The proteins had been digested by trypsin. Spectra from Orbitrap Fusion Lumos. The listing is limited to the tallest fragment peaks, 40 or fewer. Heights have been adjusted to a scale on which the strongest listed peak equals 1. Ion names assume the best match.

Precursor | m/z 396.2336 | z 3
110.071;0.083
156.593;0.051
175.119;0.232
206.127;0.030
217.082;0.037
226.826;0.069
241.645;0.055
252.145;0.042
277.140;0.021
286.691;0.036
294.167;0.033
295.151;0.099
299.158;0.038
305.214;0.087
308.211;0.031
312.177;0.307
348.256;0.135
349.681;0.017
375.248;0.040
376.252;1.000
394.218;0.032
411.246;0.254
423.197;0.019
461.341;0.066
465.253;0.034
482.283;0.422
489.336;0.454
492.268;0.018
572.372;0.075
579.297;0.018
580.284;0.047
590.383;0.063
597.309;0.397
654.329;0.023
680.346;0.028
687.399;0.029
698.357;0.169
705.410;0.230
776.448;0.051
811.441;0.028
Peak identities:
y(1)+ +R 175.119
y(2)+ +H 312.177
y(2)++ 156.593
y(3)+ +V 411.246
y(3)++ 206.127
y(4)+ +A 482.283
y(4)++ 241.645
y(5)+ +D 597.309
y(5)++ 299.158
y(6)+ +T 698.357
y(6)++ 349.681
y(7)+ +L 811.441
b(1)+ +[TMTpro]-A 376.252
b(2)+ +L 489.336
b(3)+ +T 590.383
b(4)+ +D 705.410
b(5)+ +A 776.448
y(2)-H2O+ 294.167
y(2)-NH3+ 295.151
y(3)-NH3+ 394.218
y(4)-NH3+ 465.253
y(5)-H2O+ 579.297
y(5)-NH3+ 580.284
y(6)-H2O+ 680.346
b(3)-H2O+ 572.372
b(4)-H2O+ 687.399
a(1)+ 348.256
a(2)+ 461.341
internal TD 217.082
internal DAVH 423.197
Imm-H 110.071
whole tag 305.214
Possible sequences:
1. [TMTpro]-ALTDAVHR: 99%
Mods: a TMTpro tag on the N-terminus
Elemental formula: C45[13C]7H88N14[15N]2O15
Calculated mass: 1185.6791 Da
Precursor error: -0.1 ppm
Explained intensity: 94%
Backbone bonds with an ion: 7 of 7
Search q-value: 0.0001
Residues whose order the peaks leave open: none